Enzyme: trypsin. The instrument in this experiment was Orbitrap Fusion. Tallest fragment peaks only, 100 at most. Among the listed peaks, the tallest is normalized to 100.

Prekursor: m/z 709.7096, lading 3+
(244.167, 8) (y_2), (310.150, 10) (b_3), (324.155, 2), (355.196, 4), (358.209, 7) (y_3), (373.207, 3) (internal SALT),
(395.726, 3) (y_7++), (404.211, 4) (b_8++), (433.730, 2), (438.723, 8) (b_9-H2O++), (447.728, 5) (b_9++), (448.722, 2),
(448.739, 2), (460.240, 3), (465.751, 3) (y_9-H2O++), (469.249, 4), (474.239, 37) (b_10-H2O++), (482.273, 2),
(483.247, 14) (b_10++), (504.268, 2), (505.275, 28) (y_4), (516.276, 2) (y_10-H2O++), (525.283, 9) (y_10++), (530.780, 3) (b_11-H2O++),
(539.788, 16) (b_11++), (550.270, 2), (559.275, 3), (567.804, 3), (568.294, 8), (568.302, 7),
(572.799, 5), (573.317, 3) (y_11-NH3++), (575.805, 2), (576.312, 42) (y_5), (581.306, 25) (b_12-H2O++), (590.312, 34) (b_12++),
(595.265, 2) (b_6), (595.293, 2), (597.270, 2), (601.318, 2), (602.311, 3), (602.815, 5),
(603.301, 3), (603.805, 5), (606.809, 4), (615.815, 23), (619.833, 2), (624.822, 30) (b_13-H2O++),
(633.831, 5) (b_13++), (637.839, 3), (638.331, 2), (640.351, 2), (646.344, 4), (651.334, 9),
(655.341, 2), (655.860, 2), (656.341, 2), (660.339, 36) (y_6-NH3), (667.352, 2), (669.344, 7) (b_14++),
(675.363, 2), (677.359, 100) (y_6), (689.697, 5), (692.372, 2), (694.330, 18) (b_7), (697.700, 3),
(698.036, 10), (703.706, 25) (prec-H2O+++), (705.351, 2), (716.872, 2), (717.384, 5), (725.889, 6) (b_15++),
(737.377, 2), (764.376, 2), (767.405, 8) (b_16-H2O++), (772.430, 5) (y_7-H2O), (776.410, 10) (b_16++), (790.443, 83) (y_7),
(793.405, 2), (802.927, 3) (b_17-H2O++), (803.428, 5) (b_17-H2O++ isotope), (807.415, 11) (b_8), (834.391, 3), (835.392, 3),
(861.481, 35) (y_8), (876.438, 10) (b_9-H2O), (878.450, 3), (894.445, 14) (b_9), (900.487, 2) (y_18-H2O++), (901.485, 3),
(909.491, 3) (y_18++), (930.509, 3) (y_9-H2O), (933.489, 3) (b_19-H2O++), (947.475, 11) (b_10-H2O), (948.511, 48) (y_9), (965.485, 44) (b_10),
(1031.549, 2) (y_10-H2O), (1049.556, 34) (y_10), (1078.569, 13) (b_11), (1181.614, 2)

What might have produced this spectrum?
TAHPMGVLSALTSALTAFNPK
P(correct): 99%